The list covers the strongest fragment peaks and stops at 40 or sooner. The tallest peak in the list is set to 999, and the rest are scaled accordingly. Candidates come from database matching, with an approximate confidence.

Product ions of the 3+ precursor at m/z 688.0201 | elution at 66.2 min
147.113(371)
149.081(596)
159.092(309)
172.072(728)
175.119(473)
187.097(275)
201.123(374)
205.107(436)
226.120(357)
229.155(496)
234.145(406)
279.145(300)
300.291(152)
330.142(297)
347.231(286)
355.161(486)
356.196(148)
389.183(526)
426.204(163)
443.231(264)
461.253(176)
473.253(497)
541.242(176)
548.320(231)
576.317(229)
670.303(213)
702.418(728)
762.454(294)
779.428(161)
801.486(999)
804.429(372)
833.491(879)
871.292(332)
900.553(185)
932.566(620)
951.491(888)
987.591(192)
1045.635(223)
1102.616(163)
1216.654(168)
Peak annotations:
| m/z | ion |
|---|---|
| 147.113 | y1 |
| 234.145 | y2 |
| 347.231 | y3 |
| 702.418 | y6 |
| 801.486 | y7 |
| 900.553 | y8 |
| 987.591 | y9 |
| 1102.616 | y10 |
| 1216.654 | y11 |
| 172.072 | b2 |
| 356.196 | int. NQL |
ID: GNVGSSSTGVNDSVVNQLLSK
Assignment confidence: firm
Calculated mass: 2061.0338 Da; Precursor mass error: +2.3 ppm; Share of listed intensity explained: 29%; Bonds covered: 10 of 20; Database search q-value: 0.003; Taxon: Plasmodium falciparum; Neutral mass: 2061.038 Da; Residues the ladder does not order: G1-N2, V3-V10, N16-L18

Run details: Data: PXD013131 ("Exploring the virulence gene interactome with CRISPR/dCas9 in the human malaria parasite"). The sample was prepared from Plasmodium falciparum 3D7. Recorded for this sample: strain: 3D7. Protease: trypsin. Instrument: Q Exactive HF-X; fragmentation: HCD.